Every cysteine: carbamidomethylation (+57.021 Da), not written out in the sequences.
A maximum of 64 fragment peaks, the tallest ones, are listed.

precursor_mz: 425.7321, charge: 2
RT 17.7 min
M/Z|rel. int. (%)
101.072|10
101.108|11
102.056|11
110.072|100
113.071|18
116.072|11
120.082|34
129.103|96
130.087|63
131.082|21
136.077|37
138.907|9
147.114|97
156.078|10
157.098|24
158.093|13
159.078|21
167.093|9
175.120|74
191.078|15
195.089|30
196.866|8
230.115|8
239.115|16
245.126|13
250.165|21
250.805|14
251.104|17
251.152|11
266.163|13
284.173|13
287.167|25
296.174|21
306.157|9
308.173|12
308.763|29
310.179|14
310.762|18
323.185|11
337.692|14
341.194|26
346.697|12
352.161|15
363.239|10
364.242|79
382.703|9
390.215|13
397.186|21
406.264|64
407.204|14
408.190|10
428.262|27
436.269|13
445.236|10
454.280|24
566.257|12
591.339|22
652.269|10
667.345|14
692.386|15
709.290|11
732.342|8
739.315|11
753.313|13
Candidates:
#1 ASTHIGHK	confident
PTMs: none | Formula: C36H59N13O11 | Calculated mass: 849.4457 Da | Intensity explained: 44% | Bond coverage: 7 of 7 | Source protein: MICOS complex subunit MIC60 (MIC60, Q5A044) | Residues: 165-172 | Organism: Candida albicans | Precursor neutral mass: 849.450 Da | Cleavage: one end was not made by the enzyme
Marked peaks:
immonium K	101.108
immonium H	110.072
y1-H2O	129.103
y1-NH3	130.087
a2	131.082
y1	147.114
b2	159.078
y2-H2O	266.163
y2	284.173
y5 2+	296.174
internal HIG	308.173
y3-H2O	323.185
y6-H2O 2+	337.692
y3	341.194
y6 2+	346.697
y7 2+	390.215
b4	397.186
y4-H2O	436.269
internal HIGH	445.236
y4	454.280
y5	591.339
y6	692.386

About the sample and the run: Species of origin: Candida albicans. Conditions of this sample: material: isolated mitochondria; extract: FASP trypsin digest. Proteins were cut into peptides with trypsin. Precursors were fragmented using HCD; instrument: LTQ Orbitrap Elite.